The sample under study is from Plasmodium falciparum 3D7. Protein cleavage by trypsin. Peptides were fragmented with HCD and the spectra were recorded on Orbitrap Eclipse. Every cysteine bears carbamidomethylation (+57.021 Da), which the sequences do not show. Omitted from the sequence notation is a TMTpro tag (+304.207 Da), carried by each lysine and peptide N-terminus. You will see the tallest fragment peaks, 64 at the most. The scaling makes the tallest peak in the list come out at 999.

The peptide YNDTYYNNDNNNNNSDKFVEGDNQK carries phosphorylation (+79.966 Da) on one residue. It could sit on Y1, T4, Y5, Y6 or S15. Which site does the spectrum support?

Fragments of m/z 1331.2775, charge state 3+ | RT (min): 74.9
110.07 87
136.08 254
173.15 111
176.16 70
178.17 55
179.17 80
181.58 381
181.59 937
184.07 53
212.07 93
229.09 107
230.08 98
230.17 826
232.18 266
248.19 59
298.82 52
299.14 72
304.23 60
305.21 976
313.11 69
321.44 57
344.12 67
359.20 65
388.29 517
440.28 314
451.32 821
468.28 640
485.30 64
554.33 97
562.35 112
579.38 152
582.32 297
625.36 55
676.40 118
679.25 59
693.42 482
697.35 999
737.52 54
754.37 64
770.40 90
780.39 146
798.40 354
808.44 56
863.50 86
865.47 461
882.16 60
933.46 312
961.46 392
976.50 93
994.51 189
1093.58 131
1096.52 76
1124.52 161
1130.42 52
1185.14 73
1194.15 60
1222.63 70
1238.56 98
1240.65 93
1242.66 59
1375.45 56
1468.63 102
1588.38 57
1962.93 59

Fits S15, not Y6: b6 at 1124.52 and b7 at 1238.56. Fits S15, not Y5: b5 at 961.46, b6 at 1124.52 and b7 at 1238.56. Ion(s) b4 at 798.40, b5 at 961.46 and b6 at 1124.52: match for S15, no match for T4. The modification is placed on S15, which gives YNDTYYNNDNNNNNS(ph)DKFVEGDNQK.

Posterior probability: 0.99
Peak annotations: 451.32: y1, 579.38: y2, 693.42: y3, 808.44: y4, 865.47: y5, 994.51: y6, 1093.58: y7, 1240.65: y8, 468.28: b1, 582.32: b2, 697.35: b3, 798.40: b4, 961.46: b5, 1124.52: b6, 1238.56: b7, 562.35: y2-NH3, 676.40: y3-NH3, 976.50: y6-H2O, 1222.63: y8-H2O, 780.39: b4-H2O, 440.28: a1, 554.33: a2, 770.40: a4, 933.46: a5, 1096.52: a6, 229.09: int NN, 230.08: int ND, 344.12: int NND, 136.08: immonium Y, 305.21: cleaved tag